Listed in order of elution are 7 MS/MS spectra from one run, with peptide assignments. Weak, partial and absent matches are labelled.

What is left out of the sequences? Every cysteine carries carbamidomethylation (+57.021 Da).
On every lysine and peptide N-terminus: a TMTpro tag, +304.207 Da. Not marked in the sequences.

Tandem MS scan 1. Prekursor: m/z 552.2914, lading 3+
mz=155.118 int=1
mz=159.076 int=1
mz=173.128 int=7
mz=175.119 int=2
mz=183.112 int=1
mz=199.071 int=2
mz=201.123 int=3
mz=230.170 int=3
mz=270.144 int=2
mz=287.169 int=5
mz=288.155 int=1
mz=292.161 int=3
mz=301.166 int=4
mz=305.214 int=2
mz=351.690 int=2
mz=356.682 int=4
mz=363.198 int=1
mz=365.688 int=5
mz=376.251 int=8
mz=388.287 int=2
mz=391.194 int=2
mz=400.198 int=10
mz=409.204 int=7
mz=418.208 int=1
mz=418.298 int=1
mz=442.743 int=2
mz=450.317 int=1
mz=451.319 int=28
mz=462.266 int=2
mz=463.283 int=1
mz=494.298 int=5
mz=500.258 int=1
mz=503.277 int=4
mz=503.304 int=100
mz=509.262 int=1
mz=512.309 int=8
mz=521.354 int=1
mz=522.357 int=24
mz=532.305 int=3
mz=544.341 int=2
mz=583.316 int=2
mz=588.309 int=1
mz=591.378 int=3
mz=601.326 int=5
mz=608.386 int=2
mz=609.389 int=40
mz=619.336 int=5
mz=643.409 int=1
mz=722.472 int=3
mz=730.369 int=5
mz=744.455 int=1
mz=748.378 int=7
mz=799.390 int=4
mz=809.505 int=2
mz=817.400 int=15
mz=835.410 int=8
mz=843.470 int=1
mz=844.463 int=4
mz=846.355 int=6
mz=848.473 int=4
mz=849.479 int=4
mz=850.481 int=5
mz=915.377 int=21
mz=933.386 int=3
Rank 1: ASS(+79.97)SESLSAK
Match probability: 0.65
Alternatives: ASSS(+79.97)ESLSAK - 0.30
Fragment assignments (first sequence):
mz=155.118 int=1 unknown
mz=159.076 int=1 unknown
mz=173.128 int=7 unknown
mz=175.119 int=2 unknown
mz=183.112 int=1 unknown
mz=199.071 int=2 unknown
mz=201.123 int=3 unknown
mz=230.170 int=3 unknown
mz=270.144 int=2 int SLS-H2O
mz=287.169 int=5 unknown
mz=288.155 int=1 int SLS
mz=292.161 int=3 unknown
mz=301.166 int=4 unknown
mz=305.214 int=2 tag ion
mz=351.690 int=2 unknown
mz=356.682 int=4 unknown
mz=363.198 int=1 unknown
mz=365.688 int=5 unknown
mz=376.251 int=8 b1
mz=388.287 int=2 unknown
mz=391.194 int=2 unknown
mz=400.198 int=10 unknown
mz=409.204 int=7 unknown
mz=418.208 int=1 unknown
mz=418.298 int=1 unknown
mz=442.743 int=2 unknown
mz=450.317 int=1 unknown
mz=451.319 int=28 y1
mz=462.266 int=2 unknown
mz=463.283 int=1 b2
mz=494.298 int=5 unknown
mz=500.258 int=1 unknown
mz=503.277 int=4 unknown
mz=503.304 int=100 unknown
mz=509.262 int=1 unknown
mz=512.309 int=8 unknown
mz=521.354 int=1 unknown
mz=522.357 int=24 y2
mz=532.305 int=3 b3-H3PO4
mz=544.341 int=2 unknown
mz=583.316 int=2 unknown
mz=588.309 int=1 unknown
mz=591.378 int=3 y3-H2O
mz=601.326 int=5 unknown
mz=608.386 int=2 unknown
mz=609.389 int=40 y3
mz=619.336 int=5 b4-H3PO4
mz=643.409 int=1 unknown
mz=722.472 int=3 y4
mz=730.369 int=5 unknown
mz=744.455 int=1 unknown
mz=748.378 int=7 b5-H3PO4
mz=799.390 int=4 unknown
mz=809.505 int=2 y5
mz=817.400 int=15 unknown
mz=835.410 int=8 b6-H3PO4
mz=843.470 int=1 unknown
mz=844.463 int=4 unknown
mz=846.355 int=6 b5
mz=848.473 int=4 unknown
mz=849.479 int=4 unknown
mz=850.481 int=5 unknown
mz=915.377 int=21 b6-H2O
mz=933.386 int=3 b6

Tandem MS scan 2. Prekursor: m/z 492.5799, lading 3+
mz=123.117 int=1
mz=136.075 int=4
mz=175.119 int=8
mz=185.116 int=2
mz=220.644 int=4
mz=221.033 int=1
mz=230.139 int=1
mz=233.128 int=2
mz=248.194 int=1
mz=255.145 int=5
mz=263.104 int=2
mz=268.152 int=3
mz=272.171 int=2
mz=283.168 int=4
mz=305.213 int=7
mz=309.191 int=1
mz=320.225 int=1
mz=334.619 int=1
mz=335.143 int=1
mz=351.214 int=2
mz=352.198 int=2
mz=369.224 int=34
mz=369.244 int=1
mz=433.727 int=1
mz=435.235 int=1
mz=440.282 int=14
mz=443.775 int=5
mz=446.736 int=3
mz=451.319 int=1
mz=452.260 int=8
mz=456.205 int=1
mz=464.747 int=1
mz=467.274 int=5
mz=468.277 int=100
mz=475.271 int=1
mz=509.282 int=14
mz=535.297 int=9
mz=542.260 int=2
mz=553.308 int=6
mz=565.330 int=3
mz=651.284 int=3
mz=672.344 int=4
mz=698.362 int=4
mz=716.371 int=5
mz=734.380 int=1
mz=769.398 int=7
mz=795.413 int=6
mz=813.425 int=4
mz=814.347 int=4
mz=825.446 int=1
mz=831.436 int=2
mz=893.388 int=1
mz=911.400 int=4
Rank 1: YPPYTT(+79.97)PPR
Match probability: 0.95
Fragment assignments:
mz=123.117 int=1 unknown
mz=136.075 int=4 immonium Y
mz=175.119 int=8 y1
mz=185.116 int=2 y3^2
mz=220.644 int=4 unknown
mz=221.033 int=1 unknown
mz=230.139 int=1 unknown
mz=233.128 int=2 unknown
mz=248.194 int=1 unknown
mz=255.145 int=5 y2-NH3
mz=263.104 int=2 unknown
mz=268.152 int=3 unknown
mz=272.171 int=2 y2
mz=283.168 int=4 unknown
mz=305.213 int=7 tag ion
mz=309.191 int=1 unknown
mz=320.225 int=1 unknown
mz=334.619 int=1 unknown
mz=335.143 int=1 unknown
mz=351.214 int=2 y3-H2O
mz=352.198 int=2 y3-NH3
mz=369.224 int=34 y3
mz=369.244 int=1 unknown
mz=433.727 int=1 unknown
mz=435.235 int=1 unknown
mz=440.282 int=14 a1
mz=443.775 int=5 unknown
mz=446.736 int=3 unknown
mz=451.319 int=1 unknown
mz=452.260 int=8 y4-H3PO4
mz=456.205 int=1 y7^2
mz=464.747 int=1 unknown
mz=467.274 int=5 unknown
mz=468.277 int=100 b1
mz=475.271 int=1 unknown
mz=509.282 int=14 unknown
mz=535.297 int=9 unknown
mz=542.260 int=2 unknown
mz=553.308 int=6 y5-H3PO4
mz=565.330 int=3 b2
mz=651.284 int=3 y5
mz=672.344 int=4 unknown
mz=698.362 int=4 unknown
mz=716.371 int=5 y6-H3PO4
mz=734.380 int=1 unknown
mz=769.398 int=7 unknown
mz=795.413 int=6 unknown
mz=813.425 int=4 y7-H3PO4
mz=814.347 int=4 y6
mz=825.446 int=1 b4
mz=831.436 int=2 unknown
mz=893.388 int=1 y7-H2O
mz=911.400 int=4 y7

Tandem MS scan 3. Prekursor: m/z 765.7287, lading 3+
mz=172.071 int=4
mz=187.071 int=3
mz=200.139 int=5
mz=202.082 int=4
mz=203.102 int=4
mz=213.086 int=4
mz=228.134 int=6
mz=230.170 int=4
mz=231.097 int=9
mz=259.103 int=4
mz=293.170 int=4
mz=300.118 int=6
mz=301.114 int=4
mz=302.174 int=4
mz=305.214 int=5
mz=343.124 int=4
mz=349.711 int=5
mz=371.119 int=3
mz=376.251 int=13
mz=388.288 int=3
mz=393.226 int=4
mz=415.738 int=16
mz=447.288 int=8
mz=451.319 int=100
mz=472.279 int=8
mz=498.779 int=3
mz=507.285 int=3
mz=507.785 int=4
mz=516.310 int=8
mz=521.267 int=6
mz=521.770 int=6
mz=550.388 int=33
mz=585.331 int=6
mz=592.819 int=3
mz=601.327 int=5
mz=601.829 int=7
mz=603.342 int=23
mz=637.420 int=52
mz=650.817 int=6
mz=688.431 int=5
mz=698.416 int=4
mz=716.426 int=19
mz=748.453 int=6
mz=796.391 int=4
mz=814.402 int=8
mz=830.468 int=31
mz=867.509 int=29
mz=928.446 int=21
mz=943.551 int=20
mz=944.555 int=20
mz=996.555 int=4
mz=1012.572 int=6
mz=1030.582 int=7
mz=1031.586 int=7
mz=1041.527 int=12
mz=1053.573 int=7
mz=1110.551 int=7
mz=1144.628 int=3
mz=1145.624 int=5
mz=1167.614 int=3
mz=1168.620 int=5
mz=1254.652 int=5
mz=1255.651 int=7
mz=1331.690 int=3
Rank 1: AAS(+79.97)SLNLSNGETESVK
Match probability: 0.90
Alternatives: AASS(+79.97)LNLSNGETESVK - 0.05
Fragment assignments (first sequence):
mz=172.071 int=4 int NG
mz=187.071 int=3 int GE
mz=200.139 int=5 int LN-CO
mz=202.082 int=4 int SN
mz=203.102 int=4 int ET-CO
mz=213.086 int=4 int ET-H2O
mz=228.134 int=6 int LN
mz=230.170 int=4 unknown
mz=231.097 int=9 int ET
mz=259.103 int=4 int SNG
mz=293.170 int=4 unknown
mz=300.118 int=6 unknown
mz=301.114 int=4 int NGE
mz=302.174 int=4 unknown
mz=305.214 int=5 tag ion
mz=343.124 int=4 unknown
mz=349.711 int=5 unknown
mz=371.119 int=3 unknown
mz=376.251 int=13 b1
mz=388.288 int=3 unknown
mz=393.226 int=4 unknown
mz=415.738 int=16 unknown
mz=447.288 int=8 b2
mz=451.319 int=100 y1
mz=472.279 int=8 unknown
mz=498.779 int=3 y6^2
mz=507.285 int=3 unknown
mz=507.785 int=4 unknown
mz=516.310 int=8 b3-H3PO4
mz=521.267 int=6 unknown
mz=521.770 int=6 unknown
mz=550.388 int=33 y2
mz=585.331 int=6 unknown
mz=592.819 int=3 unknown
mz=601.327 int=5 unknown
mz=601.829 int=7 unknown
mz=603.342 int=23 b4-H3PO4
mz=637.420 int=52 y3
mz=650.817 int=6 unknown
mz=688.431 int=5 unknown
mz=698.416 int=4 unknown
mz=716.426 int=19 b5-H3PO4
mz=748.453 int=6 y4-H2O
mz=796.391 int=4 b5-H2O
mz=814.402 int=8 b5
mz=830.468 int=31 b6-H3PO4
mz=867.509 int=29 y5
mz=928.446 int=21 b6
mz=943.551 int=20 b7-H3PO4
mz=944.555 int=20 b7-H3PO4+i
mz=996.555 int=4 y6
mz=1012.572 int=6 unknown
mz=1030.582 int=7 b8-H3PO4
mz=1031.586 int=7 b8-H3PO4+i
mz=1041.527 int=12 b7
mz=1053.573 int=7 y7
mz=1110.551 int=7 b8-H2O
mz=1144.628 int=3 b9-H3PO4
mz=1145.624 int=5 unknown
mz=1167.614 int=3 y8
mz=1168.620 int=5 y8+i
mz=1254.652 int=5 y9
mz=1255.651 int=7 y9+i
mz=1331.690 int=3 unknown

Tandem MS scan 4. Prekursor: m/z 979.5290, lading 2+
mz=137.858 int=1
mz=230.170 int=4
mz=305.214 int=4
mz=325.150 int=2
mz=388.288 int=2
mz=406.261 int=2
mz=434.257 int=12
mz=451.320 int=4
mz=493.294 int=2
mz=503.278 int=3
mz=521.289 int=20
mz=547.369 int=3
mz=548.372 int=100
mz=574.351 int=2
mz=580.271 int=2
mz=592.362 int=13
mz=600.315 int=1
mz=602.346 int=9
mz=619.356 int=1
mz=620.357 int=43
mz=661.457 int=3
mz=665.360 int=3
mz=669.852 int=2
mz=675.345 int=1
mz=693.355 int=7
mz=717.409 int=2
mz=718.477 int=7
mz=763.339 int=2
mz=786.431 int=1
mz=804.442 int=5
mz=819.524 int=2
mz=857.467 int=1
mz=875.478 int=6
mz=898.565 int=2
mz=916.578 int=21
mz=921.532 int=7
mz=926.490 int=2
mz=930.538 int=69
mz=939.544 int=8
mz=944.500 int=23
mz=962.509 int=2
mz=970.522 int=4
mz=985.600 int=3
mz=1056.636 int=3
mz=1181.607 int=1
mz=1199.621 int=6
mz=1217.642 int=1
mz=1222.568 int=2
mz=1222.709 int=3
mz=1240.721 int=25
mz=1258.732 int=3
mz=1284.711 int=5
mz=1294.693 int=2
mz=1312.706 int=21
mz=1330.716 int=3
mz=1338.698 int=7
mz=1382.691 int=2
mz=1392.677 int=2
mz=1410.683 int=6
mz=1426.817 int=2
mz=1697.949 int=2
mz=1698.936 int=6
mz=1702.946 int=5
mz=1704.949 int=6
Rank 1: ESVPSAS(+79.97)PTGIPK
Match probability: 0.99
Fragment assignments:
mz=137.858 int=1 unknown
mz=230.170 int=4 unknown
mz=305.214 int=4 tag ion
mz=325.150 int=2 unknown
mz=388.288 int=2 unknown
mz=406.261 int=2 a1
mz=434.257 int=12 b1
mz=451.320 int=4 y1
mz=493.294 int=2 a2
mz=503.278 int=3 b2-H2O
mz=521.289 int=20 b2
mz=547.369 int=3 unknown
mz=548.372 int=100 y2
mz=574.351 int=2 unknown
mz=580.271 int=2 unknown
mz=592.362 int=13 a3
mz=600.315 int=1 unknown
mz=602.346 int=9 b3-H2O
mz=619.356 int=1 unknown
mz=620.357 int=43 b3
mz=661.457 int=3 y3
mz=665.360 int=3 unknown
mz=669.852 int=2 y10^2
mz=675.345 int=1 unknown
mz=693.355 int=7 unknown
mz=717.409 int=2 b4
mz=718.477 int=7 y4
mz=763.339 int=2 unknown
mz=786.431 int=1 b5-H2O
mz=804.442 int=5 b5
mz=819.524 int=2 y5
mz=857.467 int=1 b6-H2O
mz=875.478 int=6 b6
mz=898.565 int=2 y6-H2O
mz=916.578 int=21 y6
mz=921.532 int=7 unknown
mz=926.490 int=2 unknown
mz=930.538 int=69 precursor-H3PO4^2
mz=939.544 int=8 unknown
mz=944.500 int=23 b7-H3PO4
mz=962.509 int=2 unknown
mz=970.522 int=4 precursor-H2O^2
mz=985.600 int=3 y7-H3PO4
mz=1056.636 int=3 y8-H3PO4
mz=1181.607 int=1 unknown
mz=1199.621 int=6 b10-H3PO4
mz=1217.642 int=1 unknown
mz=1222.568 int=2 b9-H2O
mz=1222.709 int=3 unknown
mz=1240.721 int=25 y10-H3PO4
mz=1258.732 int=3 unknown
mz=1284.711 int=5 unknown
mz=1294.693 int=2 unknown
mz=1312.706 int=21 b11-H3PO4
mz=1330.716 int=3 unknown
mz=1338.698 int=7 y10
mz=1382.691 int=2 a11
mz=1392.677 int=2 b11-H2O
mz=1410.683 int=6 b11
mz=1426.817 int=2 y12-H3PO4
mz=1697.949 int=2 unknown
mz=1698.936 int=6 unknown
mz=1702.946 int=5 unknown
mz=1704.949 int=6 unknown

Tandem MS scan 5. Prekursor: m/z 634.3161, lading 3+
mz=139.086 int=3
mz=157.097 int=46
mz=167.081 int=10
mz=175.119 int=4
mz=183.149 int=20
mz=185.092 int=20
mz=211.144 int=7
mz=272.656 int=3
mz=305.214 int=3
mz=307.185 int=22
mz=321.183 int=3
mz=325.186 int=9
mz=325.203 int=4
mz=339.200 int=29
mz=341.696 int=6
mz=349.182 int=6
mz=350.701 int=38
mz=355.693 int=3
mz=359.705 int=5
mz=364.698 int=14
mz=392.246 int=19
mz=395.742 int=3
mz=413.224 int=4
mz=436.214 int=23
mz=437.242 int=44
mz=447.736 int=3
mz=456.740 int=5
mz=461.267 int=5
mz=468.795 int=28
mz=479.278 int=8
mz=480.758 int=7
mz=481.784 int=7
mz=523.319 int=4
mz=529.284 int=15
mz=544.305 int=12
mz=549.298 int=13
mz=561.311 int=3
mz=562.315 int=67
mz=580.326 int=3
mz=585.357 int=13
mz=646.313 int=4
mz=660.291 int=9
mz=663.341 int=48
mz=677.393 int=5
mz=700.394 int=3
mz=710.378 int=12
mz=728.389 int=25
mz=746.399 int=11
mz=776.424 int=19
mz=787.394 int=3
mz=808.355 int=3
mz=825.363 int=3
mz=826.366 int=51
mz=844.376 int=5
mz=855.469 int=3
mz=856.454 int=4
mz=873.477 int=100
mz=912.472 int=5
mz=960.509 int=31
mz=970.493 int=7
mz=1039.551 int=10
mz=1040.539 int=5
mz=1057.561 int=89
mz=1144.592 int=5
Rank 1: SST(+79.97)PSPSPLNLSSSR
Match probability: 0.95
Fragment assignments:
mz=139.086 int=3 unknown
mz=157.097 int=46 int PS-CO
mz=167.081 int=10 int PS-H2O
mz=175.119 int=4 y1
mz=183.149 int=20 int PL-CO
mz=185.092 int=20 int PS
mz=211.144 int=7 int PL
mz=272.656 int=3 unknown
mz=305.214 int=3 tag ion
mz=307.185 int=22 unknown
mz=321.183 int=3 unknown
mz=325.186 int=9 int PLN
mz=325.203 int=4 unknown
mz=339.200 int=29 unknown
mz=341.696 int=6 unknown
mz=349.182 int=6 y3
mz=350.701 int=38 unknown
mz=355.693 int=3 unknown
mz=359.705 int=5 unknown
mz=364.698 int=14 unknown
mz=392.246 int=19 b1
mz=395.742 int=3 unknown
mz=413.224 int=4 unknown
mz=436.214 int=23 y4
mz=437.242 int=44 y8^2
mz=447.736 int=3 unknown
mz=456.740 int=5 unknown
mz=461.267 int=5 b2-H2O
mz=468.795 int=28 unknown
mz=479.278 int=8 b2
mz=480.758 int=7 y9^2
mz=481.784 int=7 unknown
mz=523.319 int=4 unknown
mz=529.284 int=15 y10^2
mz=544.305 int=12 unknown
mz=549.298 int=13 y5
mz=561.311 int=3 unknown
mz=562.315 int=67 b3-H3PO4
mz=580.326 int=3 unknown
mz=585.357 int=13 unknown
mz=646.313 int=4 y6-NH3
mz=660.291 int=9 b3
mz=663.341 int=48 y6
mz=677.393 int=5 unknown
mz=700.394 int=3 unknown
mz=710.378 int=12 unknown
mz=728.389 int=25 unknown
mz=746.399 int=11 b5-H3PO4
mz=776.424 int=19 y7
mz=787.394 int=3 unknown
mz=808.355 int=3 unknown
mz=825.363 int=3 unknown
mz=826.366 int=51 b5-H2O
mz=844.376 int=5 b5
mz=855.469 int=3 y8-H2O
mz=856.454 int=4 y8-NH3
mz=873.477 int=100 y8
mz=912.472 int=5 unknown
mz=960.509 int=31 y9
mz=970.493 int=7 unknown
mz=1039.551 int=10 y10-H2O
mz=1040.539 int=5 y10-NH3
mz=1057.561 int=89 y10
mz=1144.592 int=5 y11

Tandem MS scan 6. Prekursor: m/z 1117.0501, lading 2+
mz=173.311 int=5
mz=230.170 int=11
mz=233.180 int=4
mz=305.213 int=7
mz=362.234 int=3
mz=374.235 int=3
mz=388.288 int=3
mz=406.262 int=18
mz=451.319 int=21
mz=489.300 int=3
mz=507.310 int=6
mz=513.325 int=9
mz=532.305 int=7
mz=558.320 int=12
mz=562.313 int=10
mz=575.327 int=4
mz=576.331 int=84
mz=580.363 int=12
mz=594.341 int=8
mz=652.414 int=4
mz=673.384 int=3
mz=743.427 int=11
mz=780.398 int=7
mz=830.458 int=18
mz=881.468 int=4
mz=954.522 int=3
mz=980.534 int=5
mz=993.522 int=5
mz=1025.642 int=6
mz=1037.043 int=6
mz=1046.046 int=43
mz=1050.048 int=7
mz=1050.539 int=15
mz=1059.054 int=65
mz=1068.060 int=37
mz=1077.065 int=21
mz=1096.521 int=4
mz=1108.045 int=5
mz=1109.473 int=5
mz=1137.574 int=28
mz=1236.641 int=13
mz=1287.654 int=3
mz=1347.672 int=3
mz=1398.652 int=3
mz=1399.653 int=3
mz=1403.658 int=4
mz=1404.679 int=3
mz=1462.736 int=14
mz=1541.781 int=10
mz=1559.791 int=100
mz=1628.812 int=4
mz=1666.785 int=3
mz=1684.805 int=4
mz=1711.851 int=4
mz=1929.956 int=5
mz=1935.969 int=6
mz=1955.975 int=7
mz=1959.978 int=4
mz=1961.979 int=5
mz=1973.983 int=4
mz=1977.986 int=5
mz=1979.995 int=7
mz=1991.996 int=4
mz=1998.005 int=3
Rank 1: TTS(+79.97)PPEVSGYSYEK
Match probability: 0.99
Fragment assignments:
mz=173.311 int=5 unknown
mz=230.170 int=11 unknown
mz=233.180 int=4 unknown
mz=305.213 int=7 tag ion
mz=362.234 int=3 unknown
mz=374.235 int=3 unknown
mz=388.288 int=3 unknown
mz=406.262 int=18 b1
mz=451.319 int=21 y1
mz=489.300 int=3 b2-H2O
mz=507.310 int=6 b2
mz=513.325 int=9 unknown
mz=532.305 int=7 unknown
mz=558.320 int=12 unknown
mz=562.313 int=10 unknown
mz=575.327 int=4 unknown
mz=576.331 int=84 b3-H3PO4
mz=580.363 int=12 y2
mz=594.341 int=8 unknown
mz=652.414 int=4 unknown
mz=673.384 int=3 b4-H3PO4
mz=743.427 int=11 y3
mz=780.398 int=7 y11^2
mz=830.458 int=18 y4
mz=881.468 int=4 unknown
mz=954.522 int=3 unknown
mz=980.534 int=5 unknown
mz=993.522 int=5 y5
mz=1025.642 int=6 unknown
mz=1037.043 int=6 unknown
mz=1046.046 int=43 unknown
mz=1050.048 int=7 unknown
mz=1050.539 int=15 y6
mz=1059.054 int=65 unknown
mz=1068.060 int=37 precursor-H3PO4^2
mz=1077.065 int=21 unknown
mz=1096.521 int=4 b7
mz=1108.045 int=5 precursor-H2O^2
mz=1109.473 int=5 unknown
mz=1137.574 int=28 y7
mz=1236.641 int=13 y8
mz=1287.654 int=3 unknown
mz=1347.672 int=3 y9-H2O
mz=1398.652 int=3 unknown
mz=1399.653 int=3 unknown
mz=1403.658 int=4 unknown
mz=1404.679 int=3 unknown
mz=1462.736 int=14 y10
mz=1541.781 int=10 y11-H2O
mz=1559.791 int=100 y11
mz=1628.812 int=4 y12-H3PO4
mz=1666.785 int=3 unknown
mz=1684.805 int=4 b13-H3PO4
mz=1711.851 int=4 unknown
mz=1929.956 int=5 unknown
mz=1935.969 int=6 unknown
mz=1955.975 int=7 unknown
mz=1959.978 int=4 unknown
mz=1961.979 int=5 unknown
mz=1973.983 int=4 unknown
mz=1977.986 int=5 unknown
mz=1979.995 int=7 unknown
mz=1991.996 int=4 unknown
mz=1998.005 int=3 unknown

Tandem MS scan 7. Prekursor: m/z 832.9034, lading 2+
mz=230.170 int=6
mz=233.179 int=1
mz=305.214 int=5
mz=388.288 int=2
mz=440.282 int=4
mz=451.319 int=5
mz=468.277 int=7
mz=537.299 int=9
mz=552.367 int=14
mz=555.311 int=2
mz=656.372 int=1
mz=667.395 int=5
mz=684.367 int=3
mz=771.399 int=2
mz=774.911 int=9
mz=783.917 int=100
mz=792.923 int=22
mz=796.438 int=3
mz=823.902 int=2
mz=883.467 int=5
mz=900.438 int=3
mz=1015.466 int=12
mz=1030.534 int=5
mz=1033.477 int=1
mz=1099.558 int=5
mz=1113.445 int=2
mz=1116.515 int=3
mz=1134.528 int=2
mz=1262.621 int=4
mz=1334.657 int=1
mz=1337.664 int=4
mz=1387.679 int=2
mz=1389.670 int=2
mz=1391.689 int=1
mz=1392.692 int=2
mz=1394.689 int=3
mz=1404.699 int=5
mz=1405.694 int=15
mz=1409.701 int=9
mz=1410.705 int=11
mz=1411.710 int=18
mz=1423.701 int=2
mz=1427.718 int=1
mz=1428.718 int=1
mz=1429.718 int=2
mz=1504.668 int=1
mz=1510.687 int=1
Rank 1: YS(+79.97)FSEDTK
Match probability: 0.99
Fragment assignments:
mz=230.170 int=6 unknown
mz=233.179 int=1 unknown
mz=305.214 int=5 tag ion
mz=388.288 int=2 unknown
mz=440.282 int=4 a1
mz=451.319 int=5 y1
mz=468.277 int=7 b1
mz=537.299 int=9 b2-H3PO4
mz=552.367 int=14 y2
mz=555.311 int=2 unknown
mz=656.372 int=1 unknown
mz=667.395 int=5 y3
mz=684.367 int=3 b3-H3PO4
mz=771.399 int=2 b4-H3PO4
mz=774.911 int=9 unknown
mz=783.917 int=100 precursor-H3PO4^2
mz=792.923 int=22 unknown
mz=796.438 int=3 y4
mz=823.902 int=2 precursor-H2O^2
mz=883.467 int=5 y5
mz=900.438 int=3 b5-H3PO4
mz=1015.466 int=12 b6-H3PO4
mz=1030.534 int=5 y6
mz=1033.477 int=1 unknown
mz=1099.558 int=5 y7-H3PO4
mz=1113.445 int=2 b6
mz=1116.515 int=3 b7-H3PO4
mz=1134.528 int=2 unknown
mz=1262.621 int=4 unknown
mz=1334.657 int=1 unknown
mz=1337.664 int=4 unknown
mz=1387.679 int=2 unknown
mz=1389.670 int=2 unknown
mz=1391.689 int=1 unknown
mz=1392.692 int=2 unknown
mz=1394.689 int=3 unknown
mz=1404.699 int=5 unknown
mz=1405.694 int=15 unknown
mz=1409.701 int=9 unknown
mz=1410.705 int=11 unknown
mz=1411.710 int=18 unknown
mz=1423.701 int=2 unknown
mz=1427.718 int=1 unknown
mz=1428.718 int=1 unknown
mz=1429.718 int=2 unknown
mz=1504.668 int=1 unknown
mz=1510.687 int=1 unknown

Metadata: Sampled organism(s): Homo sapiens. The peptides result from digestion with trypsin. Data were collected with HCD fragmentation on Orbitrap Ascend.